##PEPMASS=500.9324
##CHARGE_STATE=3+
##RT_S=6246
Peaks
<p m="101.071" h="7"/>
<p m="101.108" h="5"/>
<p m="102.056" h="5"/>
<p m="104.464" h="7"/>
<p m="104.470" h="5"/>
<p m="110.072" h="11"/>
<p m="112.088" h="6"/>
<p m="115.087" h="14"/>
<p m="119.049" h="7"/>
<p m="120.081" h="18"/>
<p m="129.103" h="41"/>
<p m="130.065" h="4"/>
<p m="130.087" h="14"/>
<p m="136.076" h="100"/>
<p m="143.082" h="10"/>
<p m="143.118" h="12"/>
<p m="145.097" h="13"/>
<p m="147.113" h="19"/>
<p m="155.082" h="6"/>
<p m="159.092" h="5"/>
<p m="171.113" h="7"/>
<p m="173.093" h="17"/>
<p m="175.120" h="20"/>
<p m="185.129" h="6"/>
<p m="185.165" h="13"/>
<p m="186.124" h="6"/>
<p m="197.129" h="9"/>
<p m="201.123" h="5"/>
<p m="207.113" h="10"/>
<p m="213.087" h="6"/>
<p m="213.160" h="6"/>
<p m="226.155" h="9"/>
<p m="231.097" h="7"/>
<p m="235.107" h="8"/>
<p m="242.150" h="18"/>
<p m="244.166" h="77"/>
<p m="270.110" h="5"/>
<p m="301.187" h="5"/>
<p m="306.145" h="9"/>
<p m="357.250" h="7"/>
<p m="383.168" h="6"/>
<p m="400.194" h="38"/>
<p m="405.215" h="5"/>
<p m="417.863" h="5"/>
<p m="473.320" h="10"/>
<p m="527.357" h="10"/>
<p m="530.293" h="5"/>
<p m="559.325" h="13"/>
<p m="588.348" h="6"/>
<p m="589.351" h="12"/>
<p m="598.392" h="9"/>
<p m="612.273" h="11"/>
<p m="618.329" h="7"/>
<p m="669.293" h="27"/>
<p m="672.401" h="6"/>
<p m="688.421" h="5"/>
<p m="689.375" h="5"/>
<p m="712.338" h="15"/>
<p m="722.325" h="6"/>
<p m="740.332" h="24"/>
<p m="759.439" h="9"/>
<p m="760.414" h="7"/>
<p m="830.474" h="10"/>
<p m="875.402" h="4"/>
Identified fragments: 147.11 y_1, 244.17 y_2, 357.25 y_3, 527.36 y_5, 598.39 y_6, 400.19 b_3, 612.27 b_5, 669.29 b_6, 740.33 b_7, 129.10 y_1-H2O, 130.09 y_1-NH3, 226.16 y_2-H2O, 383.17 b_3-NH3, 722.33 b_7-H2O, 712.34 a_7, 115.09 int. AA-CO, 143.08 int. AA, 143.12 int. AV-CO, 171.11 int. AV, 185.17 int. VI-CO, 207.11 int. AY-CO, 213.09 int. DP, 213.16 int. VI, 235.11 int. AY, 242.15 int. AAV, 270.11 int. PDG, 306.15 int. AYA, 405.22 int. YAAV, 101.07 imm Q, 101.11 imm K, 112.09 imm R-NH3, 136.08 imm Y
Possible peptides: {"RQDPDGAYAAVIPK": "99%"}
Modified residues: none
Chemical formula: C66H105N19O21
Precursor mass error: +1.4 ppm
Cleavages seen: 9 of 13
Order not shown by the fragments: R1-D3, P4-D5, A10-V11

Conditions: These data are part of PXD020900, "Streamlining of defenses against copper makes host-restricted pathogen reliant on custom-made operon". Sample: Bordetella bronchiseptica. Sample conditions: material: cells; medium: Stainer-Scholte medium. Protease: trypsin. The instrument in this experiment was Q Exactive.